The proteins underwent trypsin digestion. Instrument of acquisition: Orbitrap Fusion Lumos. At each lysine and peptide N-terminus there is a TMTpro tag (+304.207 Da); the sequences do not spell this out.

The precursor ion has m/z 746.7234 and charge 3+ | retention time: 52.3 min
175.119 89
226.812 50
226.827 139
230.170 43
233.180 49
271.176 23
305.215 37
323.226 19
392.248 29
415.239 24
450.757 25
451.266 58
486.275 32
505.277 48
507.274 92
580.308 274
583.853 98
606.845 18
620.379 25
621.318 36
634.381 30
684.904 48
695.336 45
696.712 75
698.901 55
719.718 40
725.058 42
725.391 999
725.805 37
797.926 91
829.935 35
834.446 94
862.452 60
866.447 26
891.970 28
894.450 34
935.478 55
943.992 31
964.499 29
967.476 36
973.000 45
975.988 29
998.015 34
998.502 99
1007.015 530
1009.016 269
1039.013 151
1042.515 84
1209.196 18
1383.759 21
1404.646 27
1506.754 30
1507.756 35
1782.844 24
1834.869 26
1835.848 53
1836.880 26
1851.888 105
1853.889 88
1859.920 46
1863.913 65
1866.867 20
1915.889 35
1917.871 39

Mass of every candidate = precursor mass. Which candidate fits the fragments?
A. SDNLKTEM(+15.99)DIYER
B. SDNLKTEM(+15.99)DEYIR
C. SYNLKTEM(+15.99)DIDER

Best fit: B

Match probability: 99%
Peak assignments: [(725.391, "parent-CH4SO³⁺"), (580.308, "y4"), (583.853, "b5²⁺"), (834.446, "y11-CH4SO²⁺"), (507.274, "b2"), (175.119, "y1"), (451.266, "y3"), (698.901, "b7²⁺"), (695.336, "y5"), (305.215, "intact tag"), (967.476, "b11-NH3²⁺"), (621.318, "b3"), (829.935, "b9²⁺"), (894.450, "b10²⁺"), (634.381, "b6²⁺"), (392.248, "b1"), (975.988, "b11²⁺"), (866.447, "y11²⁺"), (271.176, "y2-NH3")]